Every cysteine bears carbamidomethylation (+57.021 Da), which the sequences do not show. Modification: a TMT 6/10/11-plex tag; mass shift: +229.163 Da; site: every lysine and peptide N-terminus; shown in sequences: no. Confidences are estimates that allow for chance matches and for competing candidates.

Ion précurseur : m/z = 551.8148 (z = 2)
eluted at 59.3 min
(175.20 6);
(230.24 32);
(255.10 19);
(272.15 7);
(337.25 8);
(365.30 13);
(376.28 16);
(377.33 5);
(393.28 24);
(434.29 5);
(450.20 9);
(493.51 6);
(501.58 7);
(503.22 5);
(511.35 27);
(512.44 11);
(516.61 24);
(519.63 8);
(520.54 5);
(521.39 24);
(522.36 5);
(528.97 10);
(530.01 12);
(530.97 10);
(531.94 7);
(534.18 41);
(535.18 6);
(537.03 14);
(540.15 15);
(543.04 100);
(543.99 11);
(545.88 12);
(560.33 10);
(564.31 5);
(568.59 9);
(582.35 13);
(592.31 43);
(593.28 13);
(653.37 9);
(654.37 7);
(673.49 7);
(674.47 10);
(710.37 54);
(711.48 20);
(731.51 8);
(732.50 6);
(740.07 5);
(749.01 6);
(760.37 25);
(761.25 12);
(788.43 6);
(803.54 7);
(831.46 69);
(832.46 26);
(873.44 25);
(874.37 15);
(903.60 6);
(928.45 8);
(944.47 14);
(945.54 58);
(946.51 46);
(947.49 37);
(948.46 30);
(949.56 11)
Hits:
#1 YGAAPAAPR, near certain
Mods: only the fixed ones
Molecular formula: C47[13C]4H80N13[15N]O13
Precursor error: +1.5 ppm
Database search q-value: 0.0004
Protein: Ribitol 5-phosphate transferase FKRP (FKRP, Q9H9S5)
Position in protein: 182-190
Order not shown by the fragments: P5-A6
Ions assigned:
y1: 175.20
y2-NH3: 255.10
y2: 272.15
a1: 365.30
b1: 393.28
b2: 450.20
b3-H2O: 503.22
y5: 511.35
y5 13C: 512.44
b3: 521.39
b3 13C: 522.36
precursor-H2O++: 543.04
y6: 582.35
b4: 592.31
b4 13C: 593.28
y7: 653.37
y8: 710.37
y8 13C: 711.48
b6: 760.37
b6 13C: 761.25
a7: 803.54
b7: 831.46
b7 13C: 832.46
b8: 928.45

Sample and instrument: The sample is from Homo sapiens. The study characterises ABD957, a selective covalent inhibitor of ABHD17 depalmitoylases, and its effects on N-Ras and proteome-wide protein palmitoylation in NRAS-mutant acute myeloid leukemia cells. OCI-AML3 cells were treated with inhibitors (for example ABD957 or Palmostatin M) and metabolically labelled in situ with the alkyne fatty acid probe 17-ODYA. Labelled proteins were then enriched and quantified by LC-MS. The peptides come from proteins digested with trypsin. Ion dissociation was performed by CID. Low-resolution MS/MS; allow 0.5 m/z on fragment masses.